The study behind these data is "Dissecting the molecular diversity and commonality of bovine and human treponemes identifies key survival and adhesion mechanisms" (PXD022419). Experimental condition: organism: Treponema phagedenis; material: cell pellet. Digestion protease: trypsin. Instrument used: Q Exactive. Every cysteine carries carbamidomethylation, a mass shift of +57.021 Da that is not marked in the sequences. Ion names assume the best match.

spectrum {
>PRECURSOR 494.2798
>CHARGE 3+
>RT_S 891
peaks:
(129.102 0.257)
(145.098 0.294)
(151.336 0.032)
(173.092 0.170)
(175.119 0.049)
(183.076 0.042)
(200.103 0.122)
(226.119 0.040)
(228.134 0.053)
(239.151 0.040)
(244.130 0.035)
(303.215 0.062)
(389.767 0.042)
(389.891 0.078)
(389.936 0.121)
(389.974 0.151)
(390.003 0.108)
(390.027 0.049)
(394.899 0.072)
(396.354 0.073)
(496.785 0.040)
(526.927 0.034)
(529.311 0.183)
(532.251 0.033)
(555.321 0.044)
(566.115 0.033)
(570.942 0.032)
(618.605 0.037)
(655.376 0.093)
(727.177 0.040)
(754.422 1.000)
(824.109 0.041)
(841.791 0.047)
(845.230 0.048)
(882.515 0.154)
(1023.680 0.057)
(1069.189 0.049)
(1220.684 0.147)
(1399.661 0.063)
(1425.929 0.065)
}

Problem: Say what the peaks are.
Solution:
m/z 175.12: y1+ +R
m/z 303.22: y2+ +K
m/z 529.31: y4+ +PE
m/z 754.42: y6+ +PQ
m/z 882.52: y7+ +K
m/z 555.32: y9++ +VQ
m/z 173.09: b2+ +TA
m/z 244.13: b3+ +A
m/z 496.79: y8-H2O++
m/z 1220.68: y10-NH3+
m/z 226.12: b3-H2O+
m/z 145.10: a2+
m/z 200.10: int(AQ)
m/z 228.13: int(QV)

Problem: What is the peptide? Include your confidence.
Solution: TAAQVQKPQPEKR
Probability correct: 0.99

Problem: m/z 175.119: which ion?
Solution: Ion: y1+. m/z: 175.119. Corresponds to the last residue (R), charge 1+.

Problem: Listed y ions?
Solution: y1, y2, y4, y6, y7 and y9.

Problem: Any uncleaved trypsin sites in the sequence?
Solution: 1, on the C-terminal side of K12.

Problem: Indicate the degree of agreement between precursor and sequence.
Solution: From the calculated m/z, 494.2792, an error of +1.2 ppm follows.